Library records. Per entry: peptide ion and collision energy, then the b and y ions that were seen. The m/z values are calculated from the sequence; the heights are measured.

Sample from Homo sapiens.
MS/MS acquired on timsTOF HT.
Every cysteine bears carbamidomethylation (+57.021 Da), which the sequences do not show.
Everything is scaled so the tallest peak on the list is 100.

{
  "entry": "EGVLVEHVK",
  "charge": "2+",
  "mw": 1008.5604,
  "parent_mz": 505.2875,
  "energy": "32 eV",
  "peakList": {"246.181": [100, "y2"], "286.140": [52, "b3"], "383.240": [28, "y3"], "512.283": [66, "y4"], "611.351": [35, "y5"], "627.335": [18, "b6"], "724.435": [28, "y6"], "823.504": [45, "y7"], "880.525": [56, "y8"]}
}

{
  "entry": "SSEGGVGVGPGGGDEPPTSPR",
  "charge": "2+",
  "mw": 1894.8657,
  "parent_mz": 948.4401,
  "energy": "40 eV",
  "peakList": {"359.204": [42, "y3"], "517.225": [75, "b6"], "574.247": [51, "b7"], "654.357": [100, "y6"], "673.315": [67, "b8"], "783.400": [49, "y7"], "884.411": [48, "b11"], "941.432": [76, "b12"], "1012.469": [33, "y10"], "1223.565": [51, "y13"], "1242.523": [55, "b15"]}
}

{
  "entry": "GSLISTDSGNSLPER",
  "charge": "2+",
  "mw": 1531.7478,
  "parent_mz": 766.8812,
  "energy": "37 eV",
  "peakList": {"258.145": [50, "b3"], "371.229": [66, "b4"], "401.214": [54, "y3"], "458.261": [49, "b5"], "514.298": [65, "y4"], "559.309": [79, "b6"], "674.336": [36, "b7"], "715.373": [22, "y6"], "761.368": [36, "b8"], "772.395": [100, "y7"], "859.427": [63, "y8"], "974.454": [34, "y9"], "1075.501": [81, "y10"], "1162.533": [52, "y11"], "1275.618": [39, "y12"]}
}

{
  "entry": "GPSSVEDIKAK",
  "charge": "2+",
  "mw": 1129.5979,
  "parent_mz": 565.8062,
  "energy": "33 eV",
  "peakList": {"329.146": [50, "b4"], "346.245": [71, "y3"], "428.214": [39, "b5"], "459.329": [65, "y4"], "574.356": [24, "y5"], "703.398": [33, "y6"], "785.368": [100, "b8"], "802.467": [58, "y7"], "889.499": [34, "y8"], "913.463": [28, "b9"], "976.531": [19, "y9"], "984.500": [25, "b10"]}
}